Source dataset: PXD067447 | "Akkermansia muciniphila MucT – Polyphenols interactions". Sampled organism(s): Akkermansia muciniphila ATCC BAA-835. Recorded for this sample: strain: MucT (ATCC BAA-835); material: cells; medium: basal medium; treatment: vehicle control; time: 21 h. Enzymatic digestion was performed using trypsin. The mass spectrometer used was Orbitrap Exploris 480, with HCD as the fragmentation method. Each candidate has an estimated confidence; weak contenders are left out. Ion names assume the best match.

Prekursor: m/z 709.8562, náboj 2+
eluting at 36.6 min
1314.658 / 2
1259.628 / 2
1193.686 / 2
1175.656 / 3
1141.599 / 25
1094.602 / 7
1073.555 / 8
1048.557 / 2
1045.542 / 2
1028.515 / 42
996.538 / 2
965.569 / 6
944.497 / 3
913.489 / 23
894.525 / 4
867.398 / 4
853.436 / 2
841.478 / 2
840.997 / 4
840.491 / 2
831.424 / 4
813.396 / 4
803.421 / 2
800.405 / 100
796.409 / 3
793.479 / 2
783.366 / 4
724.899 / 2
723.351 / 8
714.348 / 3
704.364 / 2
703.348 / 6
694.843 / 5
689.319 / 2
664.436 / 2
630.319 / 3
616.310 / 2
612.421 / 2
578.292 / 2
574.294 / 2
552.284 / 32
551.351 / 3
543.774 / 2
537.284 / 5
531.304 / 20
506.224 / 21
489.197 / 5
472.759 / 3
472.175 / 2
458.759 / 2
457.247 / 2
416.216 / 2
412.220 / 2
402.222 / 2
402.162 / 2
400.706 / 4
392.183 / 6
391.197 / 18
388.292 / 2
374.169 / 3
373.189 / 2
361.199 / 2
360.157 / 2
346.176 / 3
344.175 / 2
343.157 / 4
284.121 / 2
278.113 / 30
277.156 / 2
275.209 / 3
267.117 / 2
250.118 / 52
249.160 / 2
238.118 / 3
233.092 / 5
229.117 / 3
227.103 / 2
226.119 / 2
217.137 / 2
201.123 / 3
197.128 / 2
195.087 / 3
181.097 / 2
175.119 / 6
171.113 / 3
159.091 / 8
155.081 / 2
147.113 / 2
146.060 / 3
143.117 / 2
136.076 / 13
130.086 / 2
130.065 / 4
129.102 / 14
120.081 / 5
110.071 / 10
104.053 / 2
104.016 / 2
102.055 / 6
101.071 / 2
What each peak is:
  800.405 y7
  250.118 a2
  1028.515 y9
  278.113 b2
  1141.599 y10
  913.489 y8
  506.224 b4
  531.304 y4
  391.197 b3
  136.076 immonium Y
  159.091 immonium W
  392.183 internal YID
  175.119 y1
  703.348 y6
  489.197 b4-17
  400.706 y7^2
  229.117 internal ID
  171.113 internal GI
  374.169 b3-17
  201.123 internal ID-28
  344.175 y2-17
  143.117 internal GI-28
  249.160 internal YI-28
  361.199 y2
  373.189 b3-18
  457.247 y8^2
  277.156 internal YI
  155.081 internal PG
Sequence: NYIDIPGDGIWR, 0.99
Molecular formula: C65H95N17O19 | Monoisotopic mass: 1417.6990 Da | Source protein: Aminoglycoside phosphotransferase (Amuc_0729, B2UQ31) | Position in protein: 113-124 | Residues whose order the peaks leave open: N1-Y2, G7-D8, G9-I10